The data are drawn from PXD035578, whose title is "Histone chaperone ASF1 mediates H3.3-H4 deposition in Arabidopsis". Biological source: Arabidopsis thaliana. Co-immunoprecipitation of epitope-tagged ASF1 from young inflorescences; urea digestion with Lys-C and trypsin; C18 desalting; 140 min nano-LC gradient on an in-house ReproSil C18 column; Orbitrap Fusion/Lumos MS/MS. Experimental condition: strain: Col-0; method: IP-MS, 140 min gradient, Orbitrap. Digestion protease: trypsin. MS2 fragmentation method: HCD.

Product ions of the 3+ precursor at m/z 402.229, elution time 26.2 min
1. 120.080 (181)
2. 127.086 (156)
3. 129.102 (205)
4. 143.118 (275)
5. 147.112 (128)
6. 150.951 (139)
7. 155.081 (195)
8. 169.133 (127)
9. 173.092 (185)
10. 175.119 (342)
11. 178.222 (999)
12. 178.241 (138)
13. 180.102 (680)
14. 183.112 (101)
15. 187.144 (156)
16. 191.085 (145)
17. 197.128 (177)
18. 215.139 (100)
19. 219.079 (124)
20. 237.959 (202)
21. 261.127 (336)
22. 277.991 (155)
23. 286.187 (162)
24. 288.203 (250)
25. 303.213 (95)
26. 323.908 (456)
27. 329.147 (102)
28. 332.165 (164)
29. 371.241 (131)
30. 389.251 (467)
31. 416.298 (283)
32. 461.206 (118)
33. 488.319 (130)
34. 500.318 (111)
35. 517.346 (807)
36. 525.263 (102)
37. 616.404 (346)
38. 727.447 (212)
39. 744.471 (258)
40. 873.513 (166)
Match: LM(ox)AEQVTLRK (99%)
Formula: C51H93N15O16S | Monoisotopic mass: 1203.6645 Da | Share of listed intensity explained: 37% | Bond coverage: 7 of 9 | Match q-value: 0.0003 | Observed mass: 1203.665 Da | Order taken from the database: L1-M2, Q5-V6
Explained peaks: 147.112 (y1 +K), 303.213 (y2 +R), 416.298 (y3 +L), 517.346 (y4 +T), 744.471 (y6 +QV), 873.513 (y7 +E), 261.127 (b2 +LM(ox)), 332.165 (b3 +A), 461.206 (b4 +E), 129.102 (y1-18), 286.187 (y2-17), 500.318 (y4-17), 727.447 (y6-17), 197.128 (b2-64), 525.263 (b5-64), 329.147 (internal AEQ), 371.241 (internal TLR)